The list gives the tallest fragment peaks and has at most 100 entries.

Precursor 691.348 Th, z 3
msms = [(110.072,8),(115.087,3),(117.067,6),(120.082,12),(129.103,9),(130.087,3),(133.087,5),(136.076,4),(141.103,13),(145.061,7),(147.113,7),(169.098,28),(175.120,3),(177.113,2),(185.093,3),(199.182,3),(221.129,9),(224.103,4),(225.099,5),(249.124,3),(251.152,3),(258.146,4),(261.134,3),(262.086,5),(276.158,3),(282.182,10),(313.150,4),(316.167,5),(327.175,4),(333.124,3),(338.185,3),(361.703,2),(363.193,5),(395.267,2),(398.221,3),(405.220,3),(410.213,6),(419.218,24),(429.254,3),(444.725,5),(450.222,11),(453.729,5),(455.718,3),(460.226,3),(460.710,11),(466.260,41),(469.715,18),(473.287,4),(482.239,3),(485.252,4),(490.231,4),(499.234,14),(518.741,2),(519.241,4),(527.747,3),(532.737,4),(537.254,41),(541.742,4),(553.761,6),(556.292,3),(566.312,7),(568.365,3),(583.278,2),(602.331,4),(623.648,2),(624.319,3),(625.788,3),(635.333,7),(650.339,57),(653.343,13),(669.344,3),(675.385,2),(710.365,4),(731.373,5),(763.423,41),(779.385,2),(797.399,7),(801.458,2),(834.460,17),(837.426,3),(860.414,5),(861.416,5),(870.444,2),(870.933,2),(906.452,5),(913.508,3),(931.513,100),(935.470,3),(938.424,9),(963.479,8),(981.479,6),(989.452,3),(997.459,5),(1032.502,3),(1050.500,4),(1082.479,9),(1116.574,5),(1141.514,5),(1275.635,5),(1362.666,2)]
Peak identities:
- y1, 147.113
- y2, 276.158
- y3, 363.193
- y4, 450.222
- y5, 537.254
- y6, 650.339
- y7, 763.423
- y8, 834.460
- y9, 931.513
- y9 2+, 466.260
- y12, 1275.635
- y13, 1362.666
- b2, 145.061
- b4, 313.150
- b5, 460.226
- b7, 710.365
- b8, 797.399
- b10, 981.479
- b11, 1141.514
- y1-H2O, 129.103
- y1-NH3, 130.087
- y2-H2O, 258.146
- y5-H2O, 519.241
- y9-H2O, 913.508
- b3-H2O, 224.103
- b8-H2O, 779.385
- b10-H2O, 963.479
- b10-H2O 2+, 482.239
- a2, 117.067
- int(PA-CO), 141.103
- int(PA), 169.098
- int(SP), 185.093
- int(HS), 225.099
- int(LH), 251.152
- int(PAI), 282.182
- int(PAF), 316.167
- int(LHS), 338.185
- int(PAII), 395.267
- int(FLH), 398.221
- int(PAFL), 429.254
- int(FLHS), 485.252
- int(PAFLH), 566.312
- int(PAFLHS), 653.343
- H immonium, 110.072
- F immonium, 120.082
Sequences that fit:
  GSPAFLHSPSC[+57.0215]PAIISSSEK - secure
Observed mass: 2071.022 Da | Residues the ladder does not order: G1-S2, P3-A4, L6-H7, P9-S10

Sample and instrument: The sample is from Homo sapiens. Protein digestion was performed with trypsin. Fragment ions were generated by HCD.